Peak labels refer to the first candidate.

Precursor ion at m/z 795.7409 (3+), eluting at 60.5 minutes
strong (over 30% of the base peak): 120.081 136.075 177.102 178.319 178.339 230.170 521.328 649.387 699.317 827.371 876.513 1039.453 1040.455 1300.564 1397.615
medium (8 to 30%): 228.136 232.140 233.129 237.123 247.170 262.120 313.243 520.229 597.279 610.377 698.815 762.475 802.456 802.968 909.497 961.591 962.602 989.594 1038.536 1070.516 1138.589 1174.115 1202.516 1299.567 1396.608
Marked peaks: 136.075 -> immonium Y; 230.170 -> intact tag; 520.229 -> y(8)++; 521.328 -> b(2); 597.279 -> y(4); 649.387 -> b(3); 698.815 -> y(11)++; 762.475 -> b(4); 827.371 -> y(6); 876.513 -> b(5); 989.594 -> b(6); 1039.453 -> y(8); 1202.516 -> y(9); 1299.567 -> y(10); 1396.608 -> y(11)
Peptide call: K[+229.1629]YQLNLPPYPDTEC[+57.0215]VYR
Probability: 99%
Lower-ranked matches: -
Modified residues: a TMT 6/10/11-plex tag on K1 and carbamidomethylation on C14
Monoisotopic mass: 2384.2038 Da
Intensity explained: 41%
Bonds covered: 10 of 16
Protein: NAD(P)H-hydrate epimerase (NAXE, Q8NCW5)
Protein positions: 270-286
Observed mass: 2384.201 Da
Stretches of unproven order: K1-Y2, P10-D11, T12-E13, C14-R17

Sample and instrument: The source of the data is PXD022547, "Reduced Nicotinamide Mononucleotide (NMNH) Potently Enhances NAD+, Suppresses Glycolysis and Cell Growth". The sample under study is from Homo sapiens. Experimental condition: material: cultured cells. Enzyme: trypsin. The fragmentation method was HCD, and the measurements were made on Orbitrap Fusion Lumos.